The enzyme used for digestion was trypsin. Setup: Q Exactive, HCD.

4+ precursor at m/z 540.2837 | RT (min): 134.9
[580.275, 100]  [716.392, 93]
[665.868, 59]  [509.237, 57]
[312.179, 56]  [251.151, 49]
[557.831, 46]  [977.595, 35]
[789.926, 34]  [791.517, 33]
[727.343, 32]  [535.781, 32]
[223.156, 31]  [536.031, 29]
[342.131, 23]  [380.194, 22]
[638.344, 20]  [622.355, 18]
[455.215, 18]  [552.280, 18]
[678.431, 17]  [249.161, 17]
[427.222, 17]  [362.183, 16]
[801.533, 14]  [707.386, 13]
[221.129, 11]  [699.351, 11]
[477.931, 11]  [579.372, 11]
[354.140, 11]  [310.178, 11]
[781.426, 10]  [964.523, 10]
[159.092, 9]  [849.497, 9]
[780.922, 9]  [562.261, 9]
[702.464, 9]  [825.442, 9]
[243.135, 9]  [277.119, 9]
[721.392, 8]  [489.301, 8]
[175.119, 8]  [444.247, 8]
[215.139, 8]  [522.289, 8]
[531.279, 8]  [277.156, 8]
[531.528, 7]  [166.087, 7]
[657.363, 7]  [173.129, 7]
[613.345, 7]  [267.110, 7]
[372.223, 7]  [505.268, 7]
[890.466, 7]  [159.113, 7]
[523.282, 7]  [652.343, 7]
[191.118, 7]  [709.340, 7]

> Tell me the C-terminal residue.
That is lysine (K).

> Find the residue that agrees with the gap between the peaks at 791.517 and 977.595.
Difference 186.078, in line with tryptophan (W) (residue mass 186.079).

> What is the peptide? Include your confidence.
HLEEAFTSEHWLVRIYK
Match confidence: 99%
Other candidates: none in contention

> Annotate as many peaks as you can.
mz,ion
159.092,imm. W
215.139,internal-LE-28
223.156,a2
243.135,internal-LE
249.161,internal-IY-28
251.151,b2
267.110,internal-EH
277.156,internal-IY
310.178,y2
354.140,internal-SEH
362.183,b3-18
372.223,y8^3+
380.194,b3
444.247,y10^3+
477.931,y11^3+
489.301,y7^2+
509.237,b4
535.781,p-18^4+
536.031,p-17^4+
552.280,a5
557.831,y8^2+
562.261,b5-18
580.275,b5
613.345,y9-18^2+
622.355,y9^2+
665.868,y10^2+
678.431,y5
699.351,a6
707.386,y11-18^2+
716.392,y11^2+
727.343,b6
780.922,y12-18^2+
781.426,y12-18^2+ 13C
789.926,y12^2+
791.517,y6
825.442,y13^2+
977.595,y7

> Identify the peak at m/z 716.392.
The peak at m/z 716.392 is y11^2+: the last 11 residues (TSEHWLVRIYK), charge 2+.

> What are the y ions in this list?
y2, y5, y6, y7, y8, y9, y10, y11, y12 and y13.

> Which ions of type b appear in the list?
b2, b3, b4, b5 and b6.